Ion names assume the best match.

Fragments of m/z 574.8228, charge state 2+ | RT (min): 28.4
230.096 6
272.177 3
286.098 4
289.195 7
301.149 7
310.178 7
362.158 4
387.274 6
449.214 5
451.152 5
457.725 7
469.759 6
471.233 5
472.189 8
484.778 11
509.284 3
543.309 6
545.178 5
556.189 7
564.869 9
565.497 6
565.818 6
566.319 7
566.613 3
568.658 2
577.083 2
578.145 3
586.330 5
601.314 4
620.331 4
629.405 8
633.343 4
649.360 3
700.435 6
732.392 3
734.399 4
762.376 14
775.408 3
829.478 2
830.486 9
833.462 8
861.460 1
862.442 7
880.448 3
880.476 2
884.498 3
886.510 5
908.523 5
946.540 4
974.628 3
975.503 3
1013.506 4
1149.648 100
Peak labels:
m/z 387.274: y3+
m/z 449.214: b3+
m/z 484.778: y8-NH3++
m/z 565.818: precursor-H2O++
m/z 566.319: precursor-NH3++
m/z 629.405: y5+
m/z 633.343: b5+
m/z 700.435: y6+
m/z 762.376: b6+
m/z 829.478: y7+
m/z 861.460: b7+
Potential peptides:
1. YREALEVLR (confidence 99%)
Modified residues: none
Elemental formula: C51H85N15O15
Calculated monoisotopic mass: 1147.6350 Da
Matched intensity: 19%
Bonds covered: 6 of 8
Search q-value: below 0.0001
Order taken from the database: Y1-R2, L8-R9

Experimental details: The material is from Caulobacter vibrioides NA1000. Sample details: strain: NA1000; material: whole cells. Enzyme: trypsin. The measurements were made on timsTOF Pro.